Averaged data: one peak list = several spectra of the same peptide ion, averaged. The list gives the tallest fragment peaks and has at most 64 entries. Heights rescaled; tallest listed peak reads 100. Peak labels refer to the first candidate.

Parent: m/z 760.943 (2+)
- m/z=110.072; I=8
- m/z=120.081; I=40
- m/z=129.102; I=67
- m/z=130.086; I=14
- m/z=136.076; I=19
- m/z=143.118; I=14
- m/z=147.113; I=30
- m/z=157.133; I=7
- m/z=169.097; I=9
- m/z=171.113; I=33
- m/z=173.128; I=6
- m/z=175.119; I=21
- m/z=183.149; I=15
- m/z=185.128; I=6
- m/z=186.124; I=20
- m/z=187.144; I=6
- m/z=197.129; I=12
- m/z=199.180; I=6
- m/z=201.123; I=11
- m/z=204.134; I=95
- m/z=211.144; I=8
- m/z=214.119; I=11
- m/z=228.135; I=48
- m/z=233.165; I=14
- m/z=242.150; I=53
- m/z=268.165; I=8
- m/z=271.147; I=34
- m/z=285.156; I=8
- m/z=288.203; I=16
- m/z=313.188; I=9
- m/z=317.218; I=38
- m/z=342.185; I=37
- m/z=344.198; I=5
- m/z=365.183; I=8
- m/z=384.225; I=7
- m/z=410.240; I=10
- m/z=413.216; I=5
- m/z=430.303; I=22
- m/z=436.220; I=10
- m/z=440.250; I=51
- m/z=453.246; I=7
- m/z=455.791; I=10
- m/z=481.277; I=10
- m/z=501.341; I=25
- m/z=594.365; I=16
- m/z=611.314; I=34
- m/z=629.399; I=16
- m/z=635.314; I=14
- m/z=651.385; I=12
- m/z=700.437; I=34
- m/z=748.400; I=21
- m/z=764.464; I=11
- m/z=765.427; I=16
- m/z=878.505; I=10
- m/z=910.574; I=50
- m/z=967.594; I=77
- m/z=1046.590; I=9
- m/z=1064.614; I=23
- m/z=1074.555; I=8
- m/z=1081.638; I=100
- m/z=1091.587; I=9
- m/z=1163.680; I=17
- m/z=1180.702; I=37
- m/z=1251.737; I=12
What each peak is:
147.113: y1
204.134: y2
317.218: y3
430.303: y4
501.341: y5
629.399: y6
700.437: y7
910.574: y9
455.791: y9(2+)
967.594: y10
1081.638: y11
1180.702: y12
1251.737: y13
440.250: b5
611.314: b7
1091.587: b12
129.102: y1-18
130.086: y1-17
186.124: y2-18
1064.614: y11-17
1163.680: y12-17
1074.555: b12-17
171.113: a2
242.150: a3
157.133: internal IA-28
183.149: internal PI-28
185.128: internal IA
211.144: internal PI
214.119: internal VN
268.165: internal GPI
285.156: internal AVN
313.188: internal IAQ
384.225: internal IAQA
410.240: internal PIAQ
481.277: internal PIAQA
594.365: internal PIAQAL
Candidates: {"[Formyl]-AVAAVNGPIAQALIGK": "99%"}
Formula: C68H117N19O20
Theoretical neutral mass: 1519.8722 Da
Explained intensity: 70%
Backbone bonds with an ion: 12 of 15
Organism: Escherichia coli

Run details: The sample analysed here came from Escherichia coli. Fragmentation technique: HCD.